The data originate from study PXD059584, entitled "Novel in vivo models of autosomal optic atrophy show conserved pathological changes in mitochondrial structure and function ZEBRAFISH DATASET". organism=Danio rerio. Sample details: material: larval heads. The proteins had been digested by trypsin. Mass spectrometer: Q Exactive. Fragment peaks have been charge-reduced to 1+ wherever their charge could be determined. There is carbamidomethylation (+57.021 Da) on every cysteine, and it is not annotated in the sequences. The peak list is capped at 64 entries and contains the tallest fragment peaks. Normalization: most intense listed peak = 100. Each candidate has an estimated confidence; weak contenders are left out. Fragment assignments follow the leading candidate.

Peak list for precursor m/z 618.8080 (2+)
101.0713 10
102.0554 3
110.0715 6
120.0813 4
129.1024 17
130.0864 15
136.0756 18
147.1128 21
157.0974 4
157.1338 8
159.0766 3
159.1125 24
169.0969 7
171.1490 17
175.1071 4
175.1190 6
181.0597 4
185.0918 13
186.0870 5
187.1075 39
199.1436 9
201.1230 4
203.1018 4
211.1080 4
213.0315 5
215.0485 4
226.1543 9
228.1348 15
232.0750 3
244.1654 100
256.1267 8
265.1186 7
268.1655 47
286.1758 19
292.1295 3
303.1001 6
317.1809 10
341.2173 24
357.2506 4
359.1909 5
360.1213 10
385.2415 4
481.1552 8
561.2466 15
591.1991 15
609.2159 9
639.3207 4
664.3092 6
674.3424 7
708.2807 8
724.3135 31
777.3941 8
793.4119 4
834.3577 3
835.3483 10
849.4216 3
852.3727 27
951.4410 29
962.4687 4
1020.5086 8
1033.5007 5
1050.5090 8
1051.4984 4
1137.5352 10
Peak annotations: 147.1128 -> y_1, 244.1654 -> y_2, 359.1909 -> y_3, 561.2466 -> y_5, 724.3135 -> y_6, 852.3727 -> y_7, 951.4410 -> y_8, 1050.5090 -> y_9, 1137.5352 -> y_10, 187.1075 -> b_2, 286.1758 -> b_3, 385.2415 -> b_4, 129.1024 -> y_1-H2O, 130.0864 -> y_1-NH3, 226.1543 -> y_2-H2O, 834.3577 -> y_7-H2O, 835.3483 -> y_7-NH3, 169.0969 -> b_2-H2O, 268.1655 -> b_3-H2O, 159.1125 -> a_2, 357.2506 -> a_4, 171.1490 -> VV-CO internal, 199.1436 -> VV internal, 228.1348 -> VQ internal, 292.1295 -> QY internal, 481.1552 -> YSDD internal, 101.0713 -> Imm-Q, 136.0756 -> Imm-Y
Leading candidate: VSVVQYSDDPK (firm)
Modified residues: none
Calculated mass: 1235.6034 Da
Matched intensity: 69%
Bond coverage: 9 of 10
Organism: Danio rerio
Precursor neutral mass: 1235.601 Da